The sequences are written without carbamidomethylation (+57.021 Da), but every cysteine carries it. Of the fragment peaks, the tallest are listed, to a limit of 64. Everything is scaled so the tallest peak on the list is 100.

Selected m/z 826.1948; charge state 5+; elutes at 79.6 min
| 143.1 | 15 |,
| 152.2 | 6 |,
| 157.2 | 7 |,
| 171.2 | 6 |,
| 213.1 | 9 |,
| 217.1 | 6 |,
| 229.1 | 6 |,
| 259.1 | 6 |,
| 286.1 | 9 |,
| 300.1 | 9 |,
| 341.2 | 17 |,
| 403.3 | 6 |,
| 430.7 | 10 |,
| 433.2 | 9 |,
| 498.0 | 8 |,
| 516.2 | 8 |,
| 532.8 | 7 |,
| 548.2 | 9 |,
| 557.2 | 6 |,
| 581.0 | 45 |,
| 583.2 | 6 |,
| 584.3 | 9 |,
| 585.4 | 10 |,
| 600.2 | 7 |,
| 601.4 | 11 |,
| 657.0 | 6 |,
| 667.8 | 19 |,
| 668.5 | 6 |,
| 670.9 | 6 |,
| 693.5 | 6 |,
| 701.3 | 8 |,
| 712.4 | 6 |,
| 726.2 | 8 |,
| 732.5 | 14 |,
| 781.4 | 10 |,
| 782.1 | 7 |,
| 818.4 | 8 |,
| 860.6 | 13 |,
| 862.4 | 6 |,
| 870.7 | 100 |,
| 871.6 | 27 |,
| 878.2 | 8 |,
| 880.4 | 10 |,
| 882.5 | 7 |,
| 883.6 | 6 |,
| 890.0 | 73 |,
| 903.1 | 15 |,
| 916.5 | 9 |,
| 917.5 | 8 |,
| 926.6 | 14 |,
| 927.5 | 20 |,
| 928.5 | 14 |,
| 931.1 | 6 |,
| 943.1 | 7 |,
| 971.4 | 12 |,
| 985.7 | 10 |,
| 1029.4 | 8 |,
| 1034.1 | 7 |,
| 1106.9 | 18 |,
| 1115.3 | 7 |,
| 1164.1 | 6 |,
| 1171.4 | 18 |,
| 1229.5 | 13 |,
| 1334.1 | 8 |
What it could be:
1. VAESDVEEGLTSDEPDLEEDLDPRPPVVTIMGHVDHGK (strong)
Modified residues: none
Formula: C175H276N46O67S
Bond coverage: 9 of 37
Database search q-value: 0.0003
Protein: Translation initiation factor IF-2 (infB, A0A2N9AQR3)
Position in protein: 463-500
Protein's organism: Methylorubrum extorquens
Observed mass: 4125.938 Da
Peak identities:
y(3)+ 341.2
y(8)+ 880.4
y(16)++ 870.7
y(20)++ 1106.9
y(21)++ 1171.4
y(21)+++ 781.4
b(3)+ 300.1
b(6)+ 601.4
b(9)+ 916.5
b(10)+ 1029.4
y(8)-H2O+ 862.4
b(6)-H2O+ 583.2
b(7)-H2O+ 712.4
a(2)+ 143.1

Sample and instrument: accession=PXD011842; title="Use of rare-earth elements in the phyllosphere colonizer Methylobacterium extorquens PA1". Organism of origin: Methylorubrum extorquens PA1. Digestion was done with trypsin. Which instrument and fragmentation? Orbitrap Fusion and HCD. MS2 resolution: low (0.5 m/z tolerance).